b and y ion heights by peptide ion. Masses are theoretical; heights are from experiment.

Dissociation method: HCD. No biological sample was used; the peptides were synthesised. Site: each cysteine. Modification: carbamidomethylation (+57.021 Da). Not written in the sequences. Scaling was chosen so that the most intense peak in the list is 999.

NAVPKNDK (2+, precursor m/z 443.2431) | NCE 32
"147.113","220" y1
"186.087","460" b2
"285.156","270" b3
"301.169","70" y5^2
"350.703","80" y6^2
"376.183","220" y3
"504.278","40" y4
"601.330","999" y5
"700.399","170" y6

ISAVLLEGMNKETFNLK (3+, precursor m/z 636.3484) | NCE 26
"147.113","43" y1
"201.123","185" b2
"260.197","11" y2
"272.160","54" b3
"371.229","98" b4
"374.240","11" y3
"484.313","33" b5
"591.303","98" y10^2
"655.824","119" y11^2
"712.366","293" y12^2
"751.398","11" y6
"768.908","619" y13^2
"818.442","315" y14^2
"853.961","825" y15^2
"879.493","11" y7
"897.477","999" y16^2
"993.536","43" y8
"1181.598","43" y10
"1310.641","22" y11

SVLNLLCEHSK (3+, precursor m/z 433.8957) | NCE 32
"147.113","300" y1
"187.108","490" b2
"234.145","190" y2
"300.192","30" b3
"330.642","20" y5^2
"371.204","340" y3
"387.184","90" y6^2
"414.235","20" b4
"443.726","100" y7^2
"500.246","200" y4
"500.748","80" y8^2
"527.319","20" b5
"557.290","40" y9^2
"660.277","999" y5
"773.361","869" y6
"886.445","450" y7
"1000.488","220" y8

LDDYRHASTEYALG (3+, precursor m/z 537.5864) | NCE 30
"189.123","230" y2
"229.118","20" b2
"344.145","20" b3
"436.206","20" b7^2
"479.723","40" b8^2
"530.246","70" b9^2
"594.768","999" b10^2
"663.310","60" b5
"676.299","779" b11^2
"711.818","509" b12^2
"800.369","20" b6
"871.406","30" b7
"958.438","10" b8
"1188.528","50" b10

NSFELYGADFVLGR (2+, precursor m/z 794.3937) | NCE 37
"175.119","180" y1
"202.082","300" b2
"232.140","160" y2
"345.224","150" y3
"349.151","430" b3
"444.293","90" y4
"478.193","170" b4
"591.361","809" y5
"706.388","160" y6
"777.425","140" y7
"834.447","999" y8
"997.510","999" y9
"1110.594","490" y10
"1239.637","300" y11
"1386.705","90" y12

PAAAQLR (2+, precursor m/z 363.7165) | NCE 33
"169.097","240" b2
"175.119","260" y1
"240.134","60" b3
"288.203","40" y2
"311.171","10" b4
"416.262","50" y3
"487.299","170" y4
"558.336","679" y5
"629.373","999" y6

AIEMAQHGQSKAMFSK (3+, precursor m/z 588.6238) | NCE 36
"147.113","934" y1
"185.128","999" b2
"234.145","628" y2
"314.171","161" b3
"381.213","419" y3
"512.254","161" y4
"560.782","516" y10^2
"583.291","354" y5
"660.330","338" y12^2
"725.850","387" y13^2
"781.366","451" b7
"790.371","451" y14^2
"983.498","596" y9
"1120.557","338" y10

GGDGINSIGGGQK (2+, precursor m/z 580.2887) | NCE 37
"115.050","260" b2
"147.113","90" y1
"230.077","270" b3
"275.171","70" y2
"287.099","460" b4
"332.193","150" y3
"389.214","250" y4
"400.183","50" b5
"446.236","999" y5
"559.320","350" y6
"646.352","500" y7
"760.395","919" y8
"771.363","30" b9
"873.479","80" y9
"930.500","80" y10

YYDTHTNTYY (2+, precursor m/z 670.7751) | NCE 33
"182.081","999" y1
"327.134","160" b2
"345.145","410" y2
"442.161","60" b3
"448.183","60" b7^2
"498.707","90" b8^2
"507.712","60" y8^2
"543.209","60" b4
"680.267","280" b5
"781.315","300" b6
"895.358","290" b7
"996.406","589" b8
"1014.416","130" y8
"1159.469","70" b9
"1177.480","40" y9

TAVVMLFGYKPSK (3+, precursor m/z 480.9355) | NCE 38
"147.113","130" y1
"173.092","939" b2
"234.145","160" y2
"272.160","190" b3
"331.198","999" y3
"371.229","70" b4
"413.727","150" y7^2
"459.293","250" y4
"470.269","70" y8^2
"502.269","10" b5
"535.789","50" y9^2
"622.356","70" y5
"679.377","430" y6
"826.446","509" y7
"939.530","220" y8
"1070.570","120" y9
"1169.639","20" y10

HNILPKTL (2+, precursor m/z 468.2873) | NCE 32
"132.102","200" y1
"233.150","500" y2
"239.642","10" b4^2
"252.109","569" b2
"352.216","20" b6^2
"361.245","50" y3
"365.193","659" b3
"402.740","300" b7^2
"458.297","370" y4
"478.277","999" b4
"571.381","70" y5
"575.330","60" b5
"684.465","30" y6
"703.425","100" b6
"798.508","80" y7

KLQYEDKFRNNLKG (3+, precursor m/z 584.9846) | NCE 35
"204.134","999" y2
"242.186","400" b2
"317.218","67" y3
"370.245","200" b3
"488.788","266" y8^2
"546.301","67" y9^2
"662.351","133" b5
"692.354","266" y11^2
"718.868","599" b11^2
"756.384","333" y12^2
"775.410","400" b12^2
"777.378","133" b6
"812.926","266" y13^2
"848.474","133" y7
"976.569","67" y8

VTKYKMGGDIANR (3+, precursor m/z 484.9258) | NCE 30
"175.119","160" y1
"201.123","260" b2
"237.145","30" y4^2
"289.162","70" y2
"329.218","20" b3
"360.199","440" y3
"376.212","30" b6^2
"404.723","10" b7^2
"417.200","20" y8^2
"433.234","10" b8^2
"473.283","320" y4
"481.248","400" y9^2
"490.747","70" b9^2
"492.282","40" b4
"562.779","679" y10^2
"588.310","250" y5
"620.377","10" b5
"626.827","999" y11^2
"645.331","120" y6
"677.351","769" y12^2
"702.353","490" y7
"833.393","480" y8
"961.488","130" y9
"980.487","20" b9
"1124.552","120" y10

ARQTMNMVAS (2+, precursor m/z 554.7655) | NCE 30
"106.050","110" y1
"177.087","320" y2
"228.146","20" b2
"276.155","20" y3
"351.671","170" b6^2
"356.204","20" b3
"417.191","380" b7^2
"457.252","20" b4
"466.726","60" b8^2
"502.244","10" b9^2
"588.292","70" b5
"702.335","490" b6
"833.376","999" b7
"932.444","460" b8
"1003.481","40" b9